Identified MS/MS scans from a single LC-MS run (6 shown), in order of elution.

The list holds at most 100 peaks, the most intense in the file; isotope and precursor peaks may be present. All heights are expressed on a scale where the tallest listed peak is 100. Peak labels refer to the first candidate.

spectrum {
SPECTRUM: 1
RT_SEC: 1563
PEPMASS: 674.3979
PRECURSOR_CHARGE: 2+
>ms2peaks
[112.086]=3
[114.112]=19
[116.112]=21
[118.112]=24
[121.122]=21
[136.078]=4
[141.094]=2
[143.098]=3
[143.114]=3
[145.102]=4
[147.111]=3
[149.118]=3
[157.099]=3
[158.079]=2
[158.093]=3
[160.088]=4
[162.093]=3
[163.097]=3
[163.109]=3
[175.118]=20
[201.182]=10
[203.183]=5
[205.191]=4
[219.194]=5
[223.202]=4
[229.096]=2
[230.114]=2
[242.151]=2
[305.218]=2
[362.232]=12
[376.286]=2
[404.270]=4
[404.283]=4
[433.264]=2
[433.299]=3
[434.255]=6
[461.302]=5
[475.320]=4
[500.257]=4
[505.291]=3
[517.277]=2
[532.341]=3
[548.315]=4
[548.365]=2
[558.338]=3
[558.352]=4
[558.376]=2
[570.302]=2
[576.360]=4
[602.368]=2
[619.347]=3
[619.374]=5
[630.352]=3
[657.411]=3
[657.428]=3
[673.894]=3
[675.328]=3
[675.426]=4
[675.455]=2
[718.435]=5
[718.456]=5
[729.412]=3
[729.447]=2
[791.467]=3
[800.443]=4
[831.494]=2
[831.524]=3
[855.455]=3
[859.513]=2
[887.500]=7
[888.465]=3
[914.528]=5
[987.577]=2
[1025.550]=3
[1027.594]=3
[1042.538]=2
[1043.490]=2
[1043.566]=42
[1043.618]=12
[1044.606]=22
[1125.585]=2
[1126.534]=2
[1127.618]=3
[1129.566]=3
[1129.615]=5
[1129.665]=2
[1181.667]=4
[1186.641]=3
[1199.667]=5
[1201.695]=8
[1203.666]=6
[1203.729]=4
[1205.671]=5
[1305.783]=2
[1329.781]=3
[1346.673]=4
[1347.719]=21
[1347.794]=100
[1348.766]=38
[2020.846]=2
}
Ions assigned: y1 +R at 175.118, y5 at 517.277, y6 +I at 630.352, y7 +V at 729.412, y9 +SA at 887.500, b1 +(itraq8)-G at 362.232, b2 +V at 461.302, b4 +SA at 619.374, b5 +V at 718.435, b6 +I at 831.524, y1-NH3 at 158.093, a2 at 433.299, p at 1347.794, imm R-NH3 at 112.086, reporter ion at 114.112, reporter ion at 116.112, reporter ion at 118.112, reporter ion at 121.122
Hits:
* (itraq8)-GVSAVIVGADR [0.90]
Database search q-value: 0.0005; Precursor neutral mass: 1346.781 Da

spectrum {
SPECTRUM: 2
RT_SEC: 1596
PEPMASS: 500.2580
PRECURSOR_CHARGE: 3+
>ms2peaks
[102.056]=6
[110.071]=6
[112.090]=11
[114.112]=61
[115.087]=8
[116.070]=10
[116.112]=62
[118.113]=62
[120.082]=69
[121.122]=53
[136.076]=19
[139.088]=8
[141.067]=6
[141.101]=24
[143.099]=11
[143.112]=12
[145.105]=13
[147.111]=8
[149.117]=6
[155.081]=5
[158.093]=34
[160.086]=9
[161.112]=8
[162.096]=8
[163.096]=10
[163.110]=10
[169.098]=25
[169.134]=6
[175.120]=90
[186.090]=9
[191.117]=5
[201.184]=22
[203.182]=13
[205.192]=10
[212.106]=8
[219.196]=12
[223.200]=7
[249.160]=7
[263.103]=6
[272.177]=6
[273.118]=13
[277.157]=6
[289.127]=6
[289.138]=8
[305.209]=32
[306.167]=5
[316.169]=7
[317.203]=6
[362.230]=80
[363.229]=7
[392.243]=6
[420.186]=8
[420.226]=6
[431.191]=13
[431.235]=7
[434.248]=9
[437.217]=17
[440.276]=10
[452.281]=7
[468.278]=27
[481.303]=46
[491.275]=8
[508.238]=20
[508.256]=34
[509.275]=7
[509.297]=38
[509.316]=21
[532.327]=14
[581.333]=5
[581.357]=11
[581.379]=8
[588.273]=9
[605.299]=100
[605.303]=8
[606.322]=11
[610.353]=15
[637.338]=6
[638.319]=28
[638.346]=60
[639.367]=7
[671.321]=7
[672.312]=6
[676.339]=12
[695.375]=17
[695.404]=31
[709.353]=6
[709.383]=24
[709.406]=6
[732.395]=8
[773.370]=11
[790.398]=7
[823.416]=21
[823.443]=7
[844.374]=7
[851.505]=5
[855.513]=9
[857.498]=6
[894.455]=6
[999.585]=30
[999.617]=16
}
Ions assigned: y1 +R at 175.120, y3 +FD at 437.217, y4 +A at 508.256, y5 +P at 605.303, y6 +A at 676.339, y7 +N at 790.398, b1 +(itraq8)-G at 362.230, b2 +F at 509.297, b3 +E at 638.346, b4 +A at 709.383, b5 +N at 823.416, b6 +A at 894.455, y1-NH3 at 158.093, y2-NH3 at 273.118, y3-NH3 at 420.186, y5-NH3 at 588.273, y7-NH3 at 773.370, a2 at 481.303, a3 at 610.353, internal PAFD at 431.191, imm E at 102.056, reporter ion at 114.112, reporter ion at 116.112, reporter ion at 118.113, reporter ion at 121.122
Hits:
* (itraq8)-GFEANAPAFDR [0.99]
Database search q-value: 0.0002; Precursor neutral mass: 1497.752 Da

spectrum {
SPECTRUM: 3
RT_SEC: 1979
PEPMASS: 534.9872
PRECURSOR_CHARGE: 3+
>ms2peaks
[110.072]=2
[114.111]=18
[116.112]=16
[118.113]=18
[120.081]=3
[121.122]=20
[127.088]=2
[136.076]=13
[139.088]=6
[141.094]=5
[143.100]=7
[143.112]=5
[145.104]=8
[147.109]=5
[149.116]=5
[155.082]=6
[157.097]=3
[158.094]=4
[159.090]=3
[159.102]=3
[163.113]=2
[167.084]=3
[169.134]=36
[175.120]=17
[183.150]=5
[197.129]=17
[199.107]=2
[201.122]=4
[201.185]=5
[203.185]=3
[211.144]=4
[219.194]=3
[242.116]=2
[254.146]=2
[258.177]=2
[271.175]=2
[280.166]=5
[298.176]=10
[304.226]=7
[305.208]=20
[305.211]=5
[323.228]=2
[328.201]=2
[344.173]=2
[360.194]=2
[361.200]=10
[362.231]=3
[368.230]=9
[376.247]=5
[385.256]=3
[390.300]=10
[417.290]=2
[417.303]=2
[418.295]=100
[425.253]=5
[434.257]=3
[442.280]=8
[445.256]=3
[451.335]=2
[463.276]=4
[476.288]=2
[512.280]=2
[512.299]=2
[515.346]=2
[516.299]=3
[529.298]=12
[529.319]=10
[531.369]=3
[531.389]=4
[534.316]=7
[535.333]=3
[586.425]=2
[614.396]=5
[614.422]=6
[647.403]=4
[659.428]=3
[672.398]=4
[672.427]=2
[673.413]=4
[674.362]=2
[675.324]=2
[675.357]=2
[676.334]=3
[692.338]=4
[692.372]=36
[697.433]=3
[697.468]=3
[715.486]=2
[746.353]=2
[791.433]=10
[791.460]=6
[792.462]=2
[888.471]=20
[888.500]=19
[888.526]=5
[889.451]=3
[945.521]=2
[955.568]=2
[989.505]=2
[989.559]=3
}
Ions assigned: y1 +R at 175.120, y3 +PL at 385.256, y4 +G at 442.280, y5 +S at 529.319, y6 +Y at 692.372, y7 +V at 791.433, y8 +P at 888.500, y9 +T at 989.559, b1 +(itraq8)-I at 418.295, b2 +P at 515.346, b3 +V at 614.422, y1-NH3 at 158.094, y2-NH3 at 271.175, y3-NH3 at 368.230, y4-NH3 at 425.253, y5-NH3 at 512.280, y6-H2O at 674.362, y6-NH3 at 675.357, b4-H2O at 697.468, a1 at 390.300, a3 at 586.425, internal GP-CO at 127.088, internal GP at 155.082, internal PV-CO at 169.134, internal PL-CO at 183.150, internal PV at 197.129, internal TP at 199.107, internal PL at 211.144, internal SGP at 242.116, internal PVT-H2O at 280.166, internal PVT at 298.176, internal PVY at 360.194, imm Y at 136.076, reporter ion at 114.111, reporter ion at 116.112, reporter ion at 118.113, reporter ion at 121.122
Hits:
* (itraq8)-IPVTPVYSGPLR [0.99]
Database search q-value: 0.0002; Precursor neutral mass: 1601.940 Da

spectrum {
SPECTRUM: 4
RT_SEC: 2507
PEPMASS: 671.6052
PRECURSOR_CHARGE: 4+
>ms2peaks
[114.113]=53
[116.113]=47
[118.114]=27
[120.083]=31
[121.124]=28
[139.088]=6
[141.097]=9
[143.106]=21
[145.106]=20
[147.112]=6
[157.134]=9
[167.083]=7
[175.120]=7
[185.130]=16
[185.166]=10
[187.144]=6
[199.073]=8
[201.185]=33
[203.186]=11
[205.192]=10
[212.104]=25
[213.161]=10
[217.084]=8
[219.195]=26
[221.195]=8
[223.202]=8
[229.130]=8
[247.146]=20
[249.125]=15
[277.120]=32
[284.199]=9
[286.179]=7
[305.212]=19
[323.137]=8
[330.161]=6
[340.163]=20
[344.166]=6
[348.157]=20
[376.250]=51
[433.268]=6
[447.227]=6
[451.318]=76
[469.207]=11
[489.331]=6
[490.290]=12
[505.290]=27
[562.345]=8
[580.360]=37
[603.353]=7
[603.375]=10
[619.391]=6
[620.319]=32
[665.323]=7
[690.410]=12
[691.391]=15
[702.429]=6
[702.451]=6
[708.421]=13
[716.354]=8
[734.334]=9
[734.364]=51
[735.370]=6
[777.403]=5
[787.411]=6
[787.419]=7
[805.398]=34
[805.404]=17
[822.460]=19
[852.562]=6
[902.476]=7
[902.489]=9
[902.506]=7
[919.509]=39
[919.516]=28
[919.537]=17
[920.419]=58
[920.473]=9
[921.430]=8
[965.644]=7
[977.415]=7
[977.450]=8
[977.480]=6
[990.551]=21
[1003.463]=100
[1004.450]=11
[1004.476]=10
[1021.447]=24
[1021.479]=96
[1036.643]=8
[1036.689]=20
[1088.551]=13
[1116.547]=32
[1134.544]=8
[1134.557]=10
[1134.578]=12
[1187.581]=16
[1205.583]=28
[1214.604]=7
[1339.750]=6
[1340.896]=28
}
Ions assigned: y1 +K(itraq8) at 451.318, y2 +E at 580.360, y3 +Q at 708.421, y4 +N at 822.460, y5 +P at 919.516, y6 +A at 990.551, b1 +(itraq8)-A at 376.250, b2 +E at 505.290, b3 +D at 620.319, b4 +N at 734.364, b5 +A at 805.398, b6 +D at 920.419, b7 +T at 1021.479, b8 +L at 1134.557, b9 +A at 1205.583, y2-H2O at 562.345, y3-H2O at 690.410, y3-NH3 at 691.391, y5-NH3 at 902.489, b4-H2O at 716.354, b7-H2O at 1003.463, b7-NH3 at 1004.450, b8-H2O at 1116.547, b9-H2O at 1187.581, a5 at 777.403, internal LA-CO at 157.134, internal LA at 185.130, internal LV-CO at 185.166, internal PN at 212.104, internal LV at 213.161, internal VF at 247.146, internal FE-CO at 249.125, internal FE at 277.120, internal ALV at 284.199, internal PNQ at 340.163, internal FEA at 348.157, internal PNQE at 469.207, whole tag at 305.212, reporter ion at 114.113, reporter ion at 116.113, reporter ion at 118.114, b4 isotope at 735.370, b6 isotope at 921.430, b7-H2O isotope at 1004.476
Hits:
* (itraq8)-AEDNADTLALVFEAPNQEK(itraq8) [0.99]
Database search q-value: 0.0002; Precursor neutral mass: 2682.392 Da

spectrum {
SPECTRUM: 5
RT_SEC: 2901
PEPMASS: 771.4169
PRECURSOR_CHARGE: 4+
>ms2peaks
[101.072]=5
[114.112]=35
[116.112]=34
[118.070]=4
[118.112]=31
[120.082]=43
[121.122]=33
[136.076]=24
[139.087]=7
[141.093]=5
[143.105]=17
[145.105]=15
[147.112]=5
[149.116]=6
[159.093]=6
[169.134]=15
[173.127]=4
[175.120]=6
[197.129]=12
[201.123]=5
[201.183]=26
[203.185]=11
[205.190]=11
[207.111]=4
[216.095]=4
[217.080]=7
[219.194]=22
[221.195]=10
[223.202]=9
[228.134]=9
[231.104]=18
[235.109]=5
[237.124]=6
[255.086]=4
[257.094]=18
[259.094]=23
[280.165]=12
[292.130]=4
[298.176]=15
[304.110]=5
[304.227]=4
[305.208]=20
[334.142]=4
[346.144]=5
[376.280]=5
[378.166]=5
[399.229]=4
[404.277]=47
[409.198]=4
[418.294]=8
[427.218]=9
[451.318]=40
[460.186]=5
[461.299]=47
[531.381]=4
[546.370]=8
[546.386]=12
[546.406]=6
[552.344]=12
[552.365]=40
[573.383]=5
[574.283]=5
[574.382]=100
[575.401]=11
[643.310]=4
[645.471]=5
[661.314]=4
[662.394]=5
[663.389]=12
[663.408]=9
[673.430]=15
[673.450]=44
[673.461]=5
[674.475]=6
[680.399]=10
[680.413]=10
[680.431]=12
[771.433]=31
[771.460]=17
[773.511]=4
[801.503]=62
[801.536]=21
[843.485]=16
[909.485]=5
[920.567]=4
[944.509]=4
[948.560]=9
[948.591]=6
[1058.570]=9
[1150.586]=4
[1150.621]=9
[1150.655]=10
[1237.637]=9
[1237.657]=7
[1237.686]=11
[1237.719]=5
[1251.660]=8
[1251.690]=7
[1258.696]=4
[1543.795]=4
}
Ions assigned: y1 +K(itraq8) at 451.318, y2 +T at 552.365, y3 +Q at 680.431, y4 +Y at 843.485, y6 +NT at 1058.570, y8 +SL at 1258.696, b1 +(itraq8)-V at 404.277, b2 +G at 461.299, b3 +L at 574.382, b4 +V at 673.450, b5 +Q at 801.503, b6 +F at 948.591, b8 +SD at 1150.655, b9 +T at 1251.690, y3-NH3 at 663.389, a1 at 376.280, a3 at 546.386, internal PV-CO at 169.134, internal VT-CO at 173.127, internal PV at 197.129, internal VT at 201.123, internal FS-CO at 207.111, internal DT at 217.080, internal VQ at 228.134, internal FS at 235.109, internal TPV-H2O at 280.165, internal YQ at 292.130, internal TPV at 298.176, internal TEF at 378.166, internal PVTE at 427.218, internal PVTEF at 574.283, internal PVTEFS at 661.314, imm Q at 101.072, imm Y at 136.076, reporter ion at 114.112, reporter ion at 116.112, reporter ion at 118.112, reporter ion at 121.122
Hits:
* (itraq8)-VGLVQFSDTPVTEFSLNTYQTK(itraq8) [0.99]
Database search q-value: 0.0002; Precursor neutral mass: 3081.638 Da

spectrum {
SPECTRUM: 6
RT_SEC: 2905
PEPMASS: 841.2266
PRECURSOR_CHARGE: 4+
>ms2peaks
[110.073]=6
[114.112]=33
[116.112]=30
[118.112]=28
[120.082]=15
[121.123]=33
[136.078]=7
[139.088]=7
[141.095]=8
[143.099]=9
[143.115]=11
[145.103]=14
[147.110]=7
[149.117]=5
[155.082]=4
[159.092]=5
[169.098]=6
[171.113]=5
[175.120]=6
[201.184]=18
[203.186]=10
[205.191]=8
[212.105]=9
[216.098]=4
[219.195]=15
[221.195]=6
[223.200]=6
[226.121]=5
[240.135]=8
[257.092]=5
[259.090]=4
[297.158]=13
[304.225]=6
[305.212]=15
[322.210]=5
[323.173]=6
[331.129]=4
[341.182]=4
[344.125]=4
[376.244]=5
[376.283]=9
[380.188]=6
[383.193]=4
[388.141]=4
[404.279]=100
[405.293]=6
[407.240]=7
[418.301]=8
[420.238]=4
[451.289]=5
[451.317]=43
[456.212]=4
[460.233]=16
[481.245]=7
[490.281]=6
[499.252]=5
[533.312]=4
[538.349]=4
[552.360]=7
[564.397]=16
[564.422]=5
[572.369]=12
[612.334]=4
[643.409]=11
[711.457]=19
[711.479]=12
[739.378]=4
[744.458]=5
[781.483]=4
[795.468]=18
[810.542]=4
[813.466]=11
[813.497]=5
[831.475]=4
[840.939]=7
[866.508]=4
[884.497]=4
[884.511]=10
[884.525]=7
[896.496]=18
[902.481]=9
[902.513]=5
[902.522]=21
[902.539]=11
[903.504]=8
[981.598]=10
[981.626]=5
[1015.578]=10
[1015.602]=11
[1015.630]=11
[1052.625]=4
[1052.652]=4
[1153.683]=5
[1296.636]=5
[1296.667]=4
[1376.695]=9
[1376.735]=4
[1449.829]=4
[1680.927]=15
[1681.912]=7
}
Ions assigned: y1 +K(itraq8) at 451.317, y2 +L at 564.397, y3 +F at 711.479, y4 +V at 810.542, y6 +GN at 981.598, y7 +A at 1052.652, y8 +T at 1153.683, y11 +PAQ at 1449.829, b1 +(itraq8)-V at 404.279, b3 +PA at 572.369, b4 +A at 643.409, b5 +T at 744.458, b6 +S at 831.475, b7 +A at 902.522, b8 +I at 1015.602, b6-H2O at 813.466, b7-H2O at 884.511, a1 at 376.283, internal PAA at 240.135, internal PAAT at 341.182, internal PAATSA at 499.252, whole tag at 305.212, reporter ion at 114.112, reporter ion at 116.112, reporter ion at 118.112, reporter ion at 121.123
Hits:
* (itraq8)-VPAATSAIITNDGIGINPAQTAGNVFLK(itraq8) [0.99]
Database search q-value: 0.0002; Precursor neutral mass: 3360.877 Da

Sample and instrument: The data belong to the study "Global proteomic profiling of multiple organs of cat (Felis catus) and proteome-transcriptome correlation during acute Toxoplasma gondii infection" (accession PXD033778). Source organism: Felis catus. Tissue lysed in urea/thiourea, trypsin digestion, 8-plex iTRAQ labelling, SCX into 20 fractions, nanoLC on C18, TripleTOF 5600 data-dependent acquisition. Conditions of this sample: time: 7 days post-infection. Digestion: trypsin. Note that the instrument was TripleTOF 5600.